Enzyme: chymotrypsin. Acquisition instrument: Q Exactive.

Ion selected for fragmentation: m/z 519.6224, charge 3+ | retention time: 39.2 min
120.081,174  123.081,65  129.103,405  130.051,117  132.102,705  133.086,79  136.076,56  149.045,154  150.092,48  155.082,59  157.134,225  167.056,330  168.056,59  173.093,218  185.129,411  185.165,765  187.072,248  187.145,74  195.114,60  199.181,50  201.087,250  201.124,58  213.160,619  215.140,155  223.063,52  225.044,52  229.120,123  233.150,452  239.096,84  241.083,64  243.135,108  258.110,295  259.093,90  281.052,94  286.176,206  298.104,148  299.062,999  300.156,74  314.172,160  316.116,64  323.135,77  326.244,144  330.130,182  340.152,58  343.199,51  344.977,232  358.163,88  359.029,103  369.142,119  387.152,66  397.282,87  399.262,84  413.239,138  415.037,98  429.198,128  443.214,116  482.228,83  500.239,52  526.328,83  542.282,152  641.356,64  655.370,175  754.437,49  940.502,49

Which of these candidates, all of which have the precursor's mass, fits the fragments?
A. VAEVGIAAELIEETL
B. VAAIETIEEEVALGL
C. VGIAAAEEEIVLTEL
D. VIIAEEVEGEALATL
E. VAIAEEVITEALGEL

Which one? D, VIIAEEVEGEALATL. Matched b and y ion counts: 3 for A, 1 for B, 1 for C, 9 for D and 1 for E.

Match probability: 0.99
Labelled peaks: {"y1": 132.102, "a2": 185.165, "b2": 213.160, "y2-H2O": 215.140, "y2": 233.150, "internal-GEA": 258.110, "y3-H2O": 286.176, "internal-EGE-H2O": 298.104, "internal-IAE": 314.172, "internal-EGE": 316.116, "b3": 326.244, "internal-AEE": 330.130, "internal-EEV-H2O": 340.152, "internal-EEV": 358.163, "internal-EGEA": 387.152, "b4": 397.282, "y4-H2O": 399.262, "internal-AEEV": 429.198, "internal-IAEE": 443.214, "b5": 526.328, "b6": 655.370, "b7": 754.437, "b9": 940.502}